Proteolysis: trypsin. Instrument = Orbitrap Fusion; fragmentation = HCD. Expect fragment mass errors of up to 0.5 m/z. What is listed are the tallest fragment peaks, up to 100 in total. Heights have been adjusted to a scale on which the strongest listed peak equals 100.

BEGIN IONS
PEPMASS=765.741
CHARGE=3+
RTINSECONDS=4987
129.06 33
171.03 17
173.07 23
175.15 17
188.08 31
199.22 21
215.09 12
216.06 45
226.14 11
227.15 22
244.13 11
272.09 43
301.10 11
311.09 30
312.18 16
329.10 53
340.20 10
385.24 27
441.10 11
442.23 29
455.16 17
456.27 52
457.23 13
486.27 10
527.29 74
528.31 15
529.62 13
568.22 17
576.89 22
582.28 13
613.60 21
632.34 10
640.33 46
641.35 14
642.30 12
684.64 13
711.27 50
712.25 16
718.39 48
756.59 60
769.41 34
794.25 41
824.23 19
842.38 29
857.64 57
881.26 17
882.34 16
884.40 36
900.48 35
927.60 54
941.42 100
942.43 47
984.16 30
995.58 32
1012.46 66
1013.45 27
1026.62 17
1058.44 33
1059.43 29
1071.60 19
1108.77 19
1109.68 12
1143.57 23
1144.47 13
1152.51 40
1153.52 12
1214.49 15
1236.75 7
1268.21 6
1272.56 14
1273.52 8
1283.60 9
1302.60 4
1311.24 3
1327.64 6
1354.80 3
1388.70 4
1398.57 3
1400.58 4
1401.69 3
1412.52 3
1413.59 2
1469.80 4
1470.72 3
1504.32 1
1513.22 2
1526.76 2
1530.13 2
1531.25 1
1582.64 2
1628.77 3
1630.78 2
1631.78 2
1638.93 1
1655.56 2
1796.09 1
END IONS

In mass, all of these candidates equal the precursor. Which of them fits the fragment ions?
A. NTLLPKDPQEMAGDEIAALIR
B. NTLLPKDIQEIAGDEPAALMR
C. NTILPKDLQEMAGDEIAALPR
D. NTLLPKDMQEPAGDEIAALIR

Candidate C.

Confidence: high, 99%
Fragment ions: 175.15: y1, 188.08: a2, 216.06: b2, 272.09: y2, 301.10: a3, 311.09: b3-H2O, 329.10: b3, 385.24: y3, 442.23: b4, 456.27: y4, 457.23: y4 13C, 527.29: y5, 528.31: y5 13C, 568.22: b10-NH3 2+ or b10-H2O 2+, 576.89: b10 2+, 640.33: y6, 641.35: y6 13C, 769.41: y7, 884.40: y8, 927.60: y17 2+, 941.42: y9, 942.43: y9 13C, 984.16: y18 2+, 1012.46: y10 or b19 2+, 1143.57: y11, 1144.47: y11 13C, 1152.51: b10, 1153.52: b10 13C, 1272.56: y12, 1273.52: y12 13C, 1283.60: b11, 1354.80: b12, 1400.58: y13, 1401.69: y13 13C, 1526.76: b14, 1628.77: y15